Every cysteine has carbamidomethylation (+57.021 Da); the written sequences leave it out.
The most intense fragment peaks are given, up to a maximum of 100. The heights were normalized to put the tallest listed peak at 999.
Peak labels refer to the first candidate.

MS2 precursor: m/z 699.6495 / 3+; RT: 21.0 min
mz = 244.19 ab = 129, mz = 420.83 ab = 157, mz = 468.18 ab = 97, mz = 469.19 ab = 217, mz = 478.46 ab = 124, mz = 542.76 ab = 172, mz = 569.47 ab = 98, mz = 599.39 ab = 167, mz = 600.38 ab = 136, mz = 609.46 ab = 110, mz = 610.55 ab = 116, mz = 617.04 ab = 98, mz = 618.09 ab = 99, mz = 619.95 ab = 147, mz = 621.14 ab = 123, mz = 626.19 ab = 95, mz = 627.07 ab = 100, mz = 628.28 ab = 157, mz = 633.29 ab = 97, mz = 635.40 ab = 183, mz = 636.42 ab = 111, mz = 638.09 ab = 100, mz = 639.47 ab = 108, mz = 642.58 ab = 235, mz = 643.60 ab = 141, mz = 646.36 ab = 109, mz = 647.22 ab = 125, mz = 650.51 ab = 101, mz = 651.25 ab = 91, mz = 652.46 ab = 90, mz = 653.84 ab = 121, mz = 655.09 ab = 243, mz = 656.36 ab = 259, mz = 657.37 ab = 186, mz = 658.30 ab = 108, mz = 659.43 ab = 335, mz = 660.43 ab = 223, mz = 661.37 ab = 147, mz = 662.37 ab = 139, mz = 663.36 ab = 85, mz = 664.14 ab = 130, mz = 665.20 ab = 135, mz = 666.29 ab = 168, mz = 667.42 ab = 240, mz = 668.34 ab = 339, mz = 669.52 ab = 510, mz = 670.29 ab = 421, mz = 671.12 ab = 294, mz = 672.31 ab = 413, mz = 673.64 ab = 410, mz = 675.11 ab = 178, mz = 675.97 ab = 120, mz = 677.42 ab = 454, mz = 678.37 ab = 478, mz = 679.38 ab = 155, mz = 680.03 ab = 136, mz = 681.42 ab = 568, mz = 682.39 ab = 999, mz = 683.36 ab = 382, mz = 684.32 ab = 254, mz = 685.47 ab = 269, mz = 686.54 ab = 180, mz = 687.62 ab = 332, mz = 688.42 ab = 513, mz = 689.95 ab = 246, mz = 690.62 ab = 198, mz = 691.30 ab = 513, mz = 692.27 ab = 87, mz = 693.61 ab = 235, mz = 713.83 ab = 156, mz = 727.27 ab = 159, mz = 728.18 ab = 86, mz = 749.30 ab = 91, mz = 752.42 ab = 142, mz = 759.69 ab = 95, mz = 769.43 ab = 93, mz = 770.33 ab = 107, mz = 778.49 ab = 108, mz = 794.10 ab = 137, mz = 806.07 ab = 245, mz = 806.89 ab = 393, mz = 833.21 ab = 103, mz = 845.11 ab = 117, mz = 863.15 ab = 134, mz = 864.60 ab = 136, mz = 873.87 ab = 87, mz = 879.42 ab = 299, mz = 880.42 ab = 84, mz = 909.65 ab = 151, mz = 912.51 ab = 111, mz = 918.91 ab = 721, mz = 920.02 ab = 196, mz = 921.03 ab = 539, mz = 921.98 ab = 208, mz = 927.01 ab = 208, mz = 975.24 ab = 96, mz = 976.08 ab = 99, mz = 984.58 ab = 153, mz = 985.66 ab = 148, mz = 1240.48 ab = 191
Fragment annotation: 244.19 (y2) | 727.27 (y6) | 542.76 (y9^2+) | 713.83 (y12^2+) | 921.03 (y16^2+) | 863.15 (b15^2+) | 468.18 (b4-H2O) | 976.08 (b17^2+ or y17-H2O^2+) | 728.18 (y6 iso1)
Candidates, best first:
  QKNN(deam)GQNLDEDLGHCEPK (0.45)
  Q(deam)KNNGQNLDEDLGHCEPK (0.15)
  QKNNGQ(deam)NLDEDLGHCEPK (0.15)
  QKN(deam)NGQNLDEDLGHCEPK (0.15)
Organism: Mus musculus
Neutral mass: 2095.927 Da

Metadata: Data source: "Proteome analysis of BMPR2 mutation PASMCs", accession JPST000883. Biological source: Mus musculus. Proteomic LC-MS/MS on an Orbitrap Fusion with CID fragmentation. Experimental condition: material: pulmonary artery smooth muscle cells; genotype: BMPR2 mutant, PERK conditional knockout; treatment: hypoxia. Digestion enzyme: trypsin. Acquisition instrument: Orbitrap Fusion ETD. Fragment masses are of low resolution, good to about 0.5 m/z.